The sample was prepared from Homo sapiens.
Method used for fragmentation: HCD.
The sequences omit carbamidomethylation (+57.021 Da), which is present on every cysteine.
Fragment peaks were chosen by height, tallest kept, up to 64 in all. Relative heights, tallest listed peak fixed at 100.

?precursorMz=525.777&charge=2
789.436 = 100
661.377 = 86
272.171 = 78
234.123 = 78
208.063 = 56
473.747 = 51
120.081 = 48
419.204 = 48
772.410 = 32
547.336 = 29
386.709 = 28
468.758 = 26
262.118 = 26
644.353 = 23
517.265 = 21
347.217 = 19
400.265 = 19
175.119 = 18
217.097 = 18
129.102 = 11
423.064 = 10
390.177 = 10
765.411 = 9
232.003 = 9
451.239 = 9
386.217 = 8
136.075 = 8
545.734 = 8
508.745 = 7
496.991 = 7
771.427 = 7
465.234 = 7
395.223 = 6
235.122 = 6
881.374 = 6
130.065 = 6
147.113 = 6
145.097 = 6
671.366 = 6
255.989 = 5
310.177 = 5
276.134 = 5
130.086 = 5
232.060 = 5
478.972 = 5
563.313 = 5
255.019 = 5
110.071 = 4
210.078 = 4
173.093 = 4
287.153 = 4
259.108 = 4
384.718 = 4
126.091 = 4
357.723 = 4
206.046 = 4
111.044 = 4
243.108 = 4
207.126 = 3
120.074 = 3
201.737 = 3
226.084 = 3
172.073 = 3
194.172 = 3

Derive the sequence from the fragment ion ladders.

Converting the precursor at m/z 525.777 (2+) to neutral mass gives 1049.539 Da.

Start at 19.018 (water plus a proton) and follow the y series from the C-terminus:
y1 175.119: +156.101 = R
y2 272.171: +97.052 = P
y3 400.265: +128.094 = K
y4 547.336: +147.071 = F
y5 661.377: +114.041 = N
y6 789.436: +128.059 = Q
Spacing between the final y ion and MH+: 261.11 = a gap consistent with F + N

b series, reading in from the N-terminus, initial value a proton (1.007):
b2 262.118: +261.111 = a gap consistent with F + N
b3 390.177: +128.059 = Q

Combined: [261.111]QNFKPR. These steps give only the mass of each gap.

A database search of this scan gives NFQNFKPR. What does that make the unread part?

NF accounts for the 261.111 gap (calc. 261.111).
The peptide's calculated mass is 1049.541 Da.

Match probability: 99%
Annotation: 120.081 imm F, 175.119 y1, 234.123 a2, 243.108 internal QN, 262.118 b2, 272.171 y2, 276.134 internal FQ, 386.709 y6-17(2+), 390.177 b3, 395.223 y6(2+), 400.265 y3, 468.758 y7(2+), 517.265 precursor-17(2+), 547.336 y4, 644.353 y5-17, 661.377 y5, 772.410 y6-17, 789.436 y6